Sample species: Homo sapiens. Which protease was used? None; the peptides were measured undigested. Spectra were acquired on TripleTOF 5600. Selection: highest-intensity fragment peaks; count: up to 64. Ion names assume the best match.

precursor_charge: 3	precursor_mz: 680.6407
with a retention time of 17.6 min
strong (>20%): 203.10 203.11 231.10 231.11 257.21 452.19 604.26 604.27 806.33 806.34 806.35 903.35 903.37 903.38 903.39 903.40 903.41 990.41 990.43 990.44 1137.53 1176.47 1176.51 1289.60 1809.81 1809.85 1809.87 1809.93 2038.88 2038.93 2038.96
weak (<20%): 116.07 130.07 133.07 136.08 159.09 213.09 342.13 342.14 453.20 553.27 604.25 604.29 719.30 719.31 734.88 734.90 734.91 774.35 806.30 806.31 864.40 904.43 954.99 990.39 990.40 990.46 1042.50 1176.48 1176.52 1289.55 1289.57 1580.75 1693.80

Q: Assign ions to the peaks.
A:
mz,ion
604.27,y5
719.30,y6
806.33,y7
903.38,y8
452.19,y8 2+
990.41,y9
1176.48,y10
1289.57,y11
1580.75,y13
1809.81,y15
231.10,b2
864.40,b7
1137.53,b9
213.09,b2-H2O
774.35,b13-H2O 2+
203.10,a2
159.09,immonium W

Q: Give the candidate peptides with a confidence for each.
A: TENDYKLWSPSDERGNE
Probability: 0.99

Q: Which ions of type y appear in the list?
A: y5, y6, y7, y8, y9, y10, y11, y13 and y15.

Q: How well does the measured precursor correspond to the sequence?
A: The m/z calculates to 680.6362, so the error is +6.6 ppm.

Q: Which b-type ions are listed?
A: b2, b7 and b9.

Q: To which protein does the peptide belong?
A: Sortilin-related receptor (SORL1, Q92673), residues 626 to 642.